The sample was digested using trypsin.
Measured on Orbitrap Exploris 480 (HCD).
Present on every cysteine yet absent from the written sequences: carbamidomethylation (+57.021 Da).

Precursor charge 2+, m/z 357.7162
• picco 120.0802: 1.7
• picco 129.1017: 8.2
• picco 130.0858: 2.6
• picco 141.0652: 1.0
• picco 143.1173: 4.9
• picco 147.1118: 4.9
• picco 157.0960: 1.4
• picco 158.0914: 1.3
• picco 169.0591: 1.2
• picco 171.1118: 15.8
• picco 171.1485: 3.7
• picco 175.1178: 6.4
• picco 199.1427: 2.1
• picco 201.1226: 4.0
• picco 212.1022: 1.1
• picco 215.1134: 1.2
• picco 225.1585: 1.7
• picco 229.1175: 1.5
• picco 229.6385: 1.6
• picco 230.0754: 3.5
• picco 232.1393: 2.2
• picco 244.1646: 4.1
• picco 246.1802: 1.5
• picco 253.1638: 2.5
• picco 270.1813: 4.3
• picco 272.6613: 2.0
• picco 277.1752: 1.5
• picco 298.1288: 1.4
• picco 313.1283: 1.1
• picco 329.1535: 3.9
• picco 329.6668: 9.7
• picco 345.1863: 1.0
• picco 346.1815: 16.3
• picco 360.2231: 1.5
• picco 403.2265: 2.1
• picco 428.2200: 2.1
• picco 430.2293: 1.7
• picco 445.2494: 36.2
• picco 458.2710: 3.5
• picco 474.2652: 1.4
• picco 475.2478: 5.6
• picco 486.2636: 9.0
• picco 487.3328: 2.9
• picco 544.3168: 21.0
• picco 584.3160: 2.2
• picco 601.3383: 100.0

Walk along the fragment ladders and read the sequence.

The 2+ precursor ion, m/z 357.7162, has neutral mass 713.418 Da.

y ladder, read from the C-terminal end, beginning with water plus a proton (19.018):
y1 175.1178: +156.1000 = R
y2 232.1393: +57.0215 = G
y3 346.1815: +114.0422 = N
y4 445.2494: +99.0679 = V
y5 544.3168: +99.0674 = V
y6 601.3383: +57.0215 = G
Intact peptide (MH+) less the final y ion: 113.09 = L/I

b ladder, starting at 1.007 for a proton, read from the N-terminus:
b2 171.1118: +170.1045 = tentatively A + V, or G + L/I, order unknown
b3 270.1813: +99.0695 = V

The peptide assignment is IGVVNGR, for which the calculated mass is 713.418 Da. Caveat: nothing in these steps tells L from I.

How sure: 99%
Matched peaks: internal GV-CO (129.10), a2+ (143.12), internal GV (157.10), y1-NH3+ (158.09), b2+ (171.11), internal VV-CO (171.15), y1+ (175.12), internal VV (199.14), y2-NH3+ (215.11), y2+ (232.14), b3+ (270.18), y5++ (272.66), y3-NH3+ (329.15), y3+ (346.18), y4-NH3+ (428.22), y4+ (445.25), y5+ (544.32), y6-NH3+ (584.32), y6+ (601.34)